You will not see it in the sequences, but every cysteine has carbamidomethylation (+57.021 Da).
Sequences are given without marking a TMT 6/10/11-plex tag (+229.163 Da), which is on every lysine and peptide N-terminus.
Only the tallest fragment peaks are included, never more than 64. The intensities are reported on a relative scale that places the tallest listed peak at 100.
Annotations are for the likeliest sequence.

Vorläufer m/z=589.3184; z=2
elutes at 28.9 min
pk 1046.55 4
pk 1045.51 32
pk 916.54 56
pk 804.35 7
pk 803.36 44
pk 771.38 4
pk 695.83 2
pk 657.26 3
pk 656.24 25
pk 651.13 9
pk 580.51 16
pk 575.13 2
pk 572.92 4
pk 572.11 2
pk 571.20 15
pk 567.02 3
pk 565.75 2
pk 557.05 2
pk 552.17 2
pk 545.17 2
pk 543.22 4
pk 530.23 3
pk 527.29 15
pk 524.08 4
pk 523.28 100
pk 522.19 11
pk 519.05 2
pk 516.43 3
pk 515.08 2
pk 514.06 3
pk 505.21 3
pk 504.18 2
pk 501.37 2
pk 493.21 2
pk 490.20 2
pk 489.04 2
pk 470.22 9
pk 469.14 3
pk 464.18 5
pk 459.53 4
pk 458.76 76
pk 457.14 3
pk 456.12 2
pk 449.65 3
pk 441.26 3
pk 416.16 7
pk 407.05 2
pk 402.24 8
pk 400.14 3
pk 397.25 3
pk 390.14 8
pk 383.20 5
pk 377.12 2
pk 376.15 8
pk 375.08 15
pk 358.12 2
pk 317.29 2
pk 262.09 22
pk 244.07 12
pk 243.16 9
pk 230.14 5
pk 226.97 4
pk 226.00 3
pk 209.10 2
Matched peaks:
262.09	y2
375.08	y3
522.19	y4
651.13	y5
317.29	b1
527.29	b3
656.24	b4
803.36	b5
916.54	b6
1045.51	b7
244.07	y2-H2O
358.12	y3-NH3
504.18	y4-H2O
505.21	y4-NH3
580.51	p-H2O 2+
657.26	b4 M+1
804.35	b5 M+1
1046.55	b7 M+1
Suggested sequence: SPIEFLEN
Confidence: 0.99
Modifications: only the fixed ones
Molecular formula: C51[13C]4H85N10[15N]O17
Mass error: -0.6 ppm
Bond coverage: 6 of 7
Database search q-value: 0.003
Protein match: Lanosterol 14-alpha demethylase (CYP51A1, Q16850)
Protein positions: 86-93
Specificity: one end was not made by the enzyme
Residues whose order the peaks leave open: P2-I3

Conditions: Sample origin: Homo sapiens. The enzyme used for digestion was trypsin. The method of fragmentation was CID. Fragments were measured at unit resolution, so match them within 0.5 m/z.